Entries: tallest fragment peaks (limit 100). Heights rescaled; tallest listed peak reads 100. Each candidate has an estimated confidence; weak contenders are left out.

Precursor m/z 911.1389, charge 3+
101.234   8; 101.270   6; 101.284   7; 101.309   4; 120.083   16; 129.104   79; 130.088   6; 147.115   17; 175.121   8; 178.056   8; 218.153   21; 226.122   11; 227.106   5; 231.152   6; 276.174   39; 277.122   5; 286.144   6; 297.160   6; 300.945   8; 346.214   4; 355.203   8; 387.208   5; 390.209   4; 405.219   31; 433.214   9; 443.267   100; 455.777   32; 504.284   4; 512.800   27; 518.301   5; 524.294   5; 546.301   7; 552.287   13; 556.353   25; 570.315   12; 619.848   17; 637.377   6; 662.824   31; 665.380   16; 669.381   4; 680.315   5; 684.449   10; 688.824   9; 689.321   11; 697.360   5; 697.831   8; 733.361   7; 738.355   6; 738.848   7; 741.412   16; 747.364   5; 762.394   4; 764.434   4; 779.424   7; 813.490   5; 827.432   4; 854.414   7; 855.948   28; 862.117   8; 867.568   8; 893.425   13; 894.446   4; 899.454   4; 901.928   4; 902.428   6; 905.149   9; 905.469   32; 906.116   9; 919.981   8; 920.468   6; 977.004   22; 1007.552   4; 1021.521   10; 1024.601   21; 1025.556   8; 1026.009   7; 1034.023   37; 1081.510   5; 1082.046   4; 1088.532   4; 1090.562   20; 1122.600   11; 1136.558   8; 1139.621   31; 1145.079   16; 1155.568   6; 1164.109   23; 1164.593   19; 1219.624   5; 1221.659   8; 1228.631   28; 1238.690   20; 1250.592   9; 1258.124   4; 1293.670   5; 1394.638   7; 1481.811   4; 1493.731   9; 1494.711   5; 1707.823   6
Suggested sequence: FKEFLNNQGGDGSVVDNPEKLPQAK
Conf.: 99%
Also possible: -
PTMs: none
Molecular formula: C120H187N33O40
Mass error: +12.3 ppm
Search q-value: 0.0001
Precursor neutral mass: 2730.395 Da
Marked peaks: 120.083 -> immonium F, 129.104 -> y1-H2O, 130.088 -> y1-NH3, 147.115 -> y1, 218.153 -> y2, 226.122 -> internal PQ, 227.106 -> internal PE, 276.174 -> b2, 277.122 -> internal EF, 297.160 -> internal PQA, 346.214 -> y3, 355.203 -> internal PEK, 387.208 -> b3-H2O, 390.209 -> b6 2+, 405.219 -> b3, 443.267 -> y4, 455.777 -> y8 2+, 504.284 -> y9-NH3 2+, 512.800 -> y9 2+, 518.301 -> internal KEFL, 524.294 -> a4, 552.287 -> b4, 556.353 -> y5, 570.315 -> y10 2+, 619.848 -> y11 2+, 637.377 -> a5, 665.380 -> b5, 669.381 -> y12 2+, 684.449 -> y6, 688.824 -> b13-H2O 2+, 689.321 -> b13-NH3 2+, 697.831 -> b13 2+, 738.355 -> b14-H2O 2+, 738.848 -> b14-NH3 2+, 741.412 -> y14 2+, 747.364 -> b14 2+, 762.394 -> b6-NH3, 779.424 -> b6, 813.490 -> y7, 827.432 -> y16 2+, 854.414 -> b16 2+, 855.948 -> y17 2+, 862.117 -> y24 3+, 902.428 -> b17-H2O 2+, 905.469 -> parent-NH3 3+, 919.981 -> y18 2+, 977.004 -> y19 2+, 1021.521 -> b8, 1024.601 -> y9, 1034.023 -> y20 2+, 1082.046 -> y21-NH3 2+, 1088.532 -> b20 2+, 1090.562 -> y21 2+, 1122.600 -> y10-NH3, 1136.558 -> b21-NH3 2+, 1139.621 -> y10, 1145.079 -> b21 2+, 1164.109 -> y22 2+, 1219.624 -> y23-H2O 2+, 1221.659 -> y11-NH3, 1228.631 -> y23 2+, 1238.690 -> y11, 1250.592 -> b11, 1481.811 -> y14, 1493.731 -> b14, 1707.823 -> b16

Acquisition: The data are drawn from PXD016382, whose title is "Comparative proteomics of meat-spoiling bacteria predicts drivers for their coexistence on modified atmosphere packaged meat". The sample: material: bacterial cells; medium: meat simulation medium; time: exponential growth phase. Protein digestion was performed with trypsin. Run on Q Exactive HF-X, fragmented with HCD.